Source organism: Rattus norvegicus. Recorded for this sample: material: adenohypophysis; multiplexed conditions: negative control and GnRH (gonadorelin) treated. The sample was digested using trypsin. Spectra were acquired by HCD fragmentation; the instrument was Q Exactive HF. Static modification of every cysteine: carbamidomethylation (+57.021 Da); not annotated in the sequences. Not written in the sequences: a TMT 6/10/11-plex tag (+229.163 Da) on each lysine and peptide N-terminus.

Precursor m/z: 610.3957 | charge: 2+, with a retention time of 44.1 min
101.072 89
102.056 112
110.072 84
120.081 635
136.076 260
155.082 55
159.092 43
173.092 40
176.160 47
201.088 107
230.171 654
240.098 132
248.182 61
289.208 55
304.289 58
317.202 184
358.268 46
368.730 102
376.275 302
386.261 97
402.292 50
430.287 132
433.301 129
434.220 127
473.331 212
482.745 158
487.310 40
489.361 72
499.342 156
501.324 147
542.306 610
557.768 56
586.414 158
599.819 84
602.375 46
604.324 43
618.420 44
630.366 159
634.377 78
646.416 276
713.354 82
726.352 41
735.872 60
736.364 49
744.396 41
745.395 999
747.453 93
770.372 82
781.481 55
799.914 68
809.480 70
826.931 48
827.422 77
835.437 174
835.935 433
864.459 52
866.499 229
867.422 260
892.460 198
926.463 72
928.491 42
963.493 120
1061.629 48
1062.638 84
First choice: SIGFLPK (confidence 99%)
Mods: only the fixed ones | Calculated monoisotopic mass: 1218.7742 Da | Precursor mass error: +2.2 ppm | Share of listed intensity explained: 27% | Bonds covered: 6 of 6 | Observed mass: 1218.777 Da | Stretches of unproven order: none
Ions assigned:
* 120.081 = immonium F
* 230.171 = cleaved tag
* 289.208 = a1
* 317.202 = b1
* 358.268 = y1-18
* 376.275 = y1
* 402.292 = a2
* 430.287 = b2
* 473.331 = y2
* 487.310 = b3
* 586.414 = y3
* 634.377 = b4